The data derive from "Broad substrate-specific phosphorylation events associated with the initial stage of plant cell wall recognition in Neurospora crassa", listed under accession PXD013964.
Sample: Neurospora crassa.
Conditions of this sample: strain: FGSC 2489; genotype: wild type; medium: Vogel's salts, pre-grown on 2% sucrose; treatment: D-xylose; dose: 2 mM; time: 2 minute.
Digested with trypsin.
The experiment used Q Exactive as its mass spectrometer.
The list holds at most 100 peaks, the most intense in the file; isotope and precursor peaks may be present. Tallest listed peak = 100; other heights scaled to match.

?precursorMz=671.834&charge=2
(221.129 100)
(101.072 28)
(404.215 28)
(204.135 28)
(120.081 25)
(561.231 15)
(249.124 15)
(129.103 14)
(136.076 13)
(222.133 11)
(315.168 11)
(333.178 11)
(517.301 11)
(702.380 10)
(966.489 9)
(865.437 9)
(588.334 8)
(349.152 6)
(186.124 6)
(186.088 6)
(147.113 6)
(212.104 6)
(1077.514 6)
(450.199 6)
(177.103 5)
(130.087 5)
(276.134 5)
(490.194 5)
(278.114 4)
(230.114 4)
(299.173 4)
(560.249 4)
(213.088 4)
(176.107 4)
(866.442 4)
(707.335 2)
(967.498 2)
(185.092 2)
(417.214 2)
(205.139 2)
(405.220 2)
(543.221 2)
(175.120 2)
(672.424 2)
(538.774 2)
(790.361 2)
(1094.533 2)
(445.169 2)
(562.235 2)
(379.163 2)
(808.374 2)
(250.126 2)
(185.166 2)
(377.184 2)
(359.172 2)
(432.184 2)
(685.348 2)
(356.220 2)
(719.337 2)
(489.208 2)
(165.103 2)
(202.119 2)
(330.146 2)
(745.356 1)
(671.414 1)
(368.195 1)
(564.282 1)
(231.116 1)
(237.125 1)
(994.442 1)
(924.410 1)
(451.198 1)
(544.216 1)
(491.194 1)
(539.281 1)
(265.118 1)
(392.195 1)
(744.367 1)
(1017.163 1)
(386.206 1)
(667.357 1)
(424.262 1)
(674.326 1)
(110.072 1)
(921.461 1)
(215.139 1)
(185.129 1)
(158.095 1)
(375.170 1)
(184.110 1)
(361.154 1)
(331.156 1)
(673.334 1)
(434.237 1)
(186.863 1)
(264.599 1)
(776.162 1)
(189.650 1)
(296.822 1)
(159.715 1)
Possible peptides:
#1 TFQTYNAIAEGK (99%)
Elemental formula: C60H91N15O20 | Monoisotopic mass: 1341.6565 Da | Matched intensity: 80% | Bonds covered: 10 of 11 | Protein: fumarate reductase (NADH) (NCU02580, Q7SHN7) | Taxon: Neurospora crassa | Neutral mass: 1341.653 Da
Identified fragments: 101.072 -> immonium Q; 120.081 -> immonium F; 129.103 -> y1-H2O; 130.087 -> y1-NH3; 136.076 -> immonium Y; 147.113 -> y1; 185.129 -> AI internal; 186.088 -> NA internal; 186.124 -> y2-H2O; 202.119 -> QT-CO internal; 204.135 -> y2; 205.139 -> y2 isotope; 212.104 -> QT-H2O internal; 221.129 -> a2; 222.133 -> a2 isotope; 230.114 -> QT internal; 231.116 -> QT internal isotope; 237.125 -> TY-CO internal; 249.124 -> b2; 250.126 -> b2 isotope; 265.118 -> TY internal; 276.134 -> FQ internal; 278.114 -> YN internal; 299.173 -> NAI internal; 315.168 -> y3-H2O; 333.178 -> y3; 349.152 -> YNA internal; 359.172 -> b3-H2O; 361.154 -> TYN-H2O internal; 377.184 -> b3; 379.163 -> TYN internal; 386.206 -> y4-H2O; 404.215 -> y4; 405.220 -> y4 isotope; 450.199 -> TYNA internal; 451.198 -> TYNA internal isotope; 517.301 -> y5; 538.774 -> y10-H2O^2+; 588.334 -> y6; 685.348 -> y7-NH3; 702.380 -> y7; 808.374 -> b7-H2O; 865.437 -> y8; 866.442 -> y8 isotope; 966.489 -> y9; 967.498 -> y9 isotope; 1077.514 -> y10-NH3